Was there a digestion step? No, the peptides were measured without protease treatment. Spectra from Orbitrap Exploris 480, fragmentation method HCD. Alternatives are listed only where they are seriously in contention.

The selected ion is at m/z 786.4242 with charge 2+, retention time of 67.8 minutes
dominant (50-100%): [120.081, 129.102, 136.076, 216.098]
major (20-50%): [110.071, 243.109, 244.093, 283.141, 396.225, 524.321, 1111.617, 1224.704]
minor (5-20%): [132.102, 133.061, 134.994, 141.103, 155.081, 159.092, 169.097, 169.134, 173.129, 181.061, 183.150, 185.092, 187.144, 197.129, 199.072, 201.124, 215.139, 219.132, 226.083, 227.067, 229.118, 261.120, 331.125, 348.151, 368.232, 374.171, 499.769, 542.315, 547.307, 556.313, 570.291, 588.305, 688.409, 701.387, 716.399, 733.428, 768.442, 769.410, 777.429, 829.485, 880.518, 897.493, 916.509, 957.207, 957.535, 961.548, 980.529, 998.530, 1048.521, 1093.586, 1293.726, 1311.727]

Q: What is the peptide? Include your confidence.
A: PGQLKPFETLLSQN
Assignment confidence: 0.99
Runners-up: -

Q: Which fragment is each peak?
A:
imm F 120.081
y1 133.061
b2 155.081
int. LS-CO 173.129
int. TL-CO 187.144
int. TL-H2O 197.129
int. LS 201.124
int. TL 215.139
int. SQ 216.098
y2-H2O 243.109
y2-NH3 244.093
y2 261.120
b3 283.141
y3-NH3 331.125
y3 348.151
a4 368.232
int. PFE 374.171
b4 396.225
b9^2 499.769
b5 524.321
b10-H2O^2 547.307
b10^2 556.313
int. PFETL 588.305
int. PFETLL 701.387
b7 768.442
parent-H2O^2 777.429
b8 897.493
b9-H2O 980.529
b9 998.530
b10 1111.617
b11 1224.704
b12-H2O 1293.726
b12 1311.727

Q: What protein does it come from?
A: Glutathione S-transferase P (GSTP1, P09211, Homo sapiens), residues 124 to 137.

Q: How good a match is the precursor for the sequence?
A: Since the calculated m/z is 786.4250, the error works out to -1.1 ppm.

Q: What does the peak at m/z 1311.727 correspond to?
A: Peak at m/z 1311.727, assigned b12: the first 12 residues (PGQLKPFETLLS), charge 1+.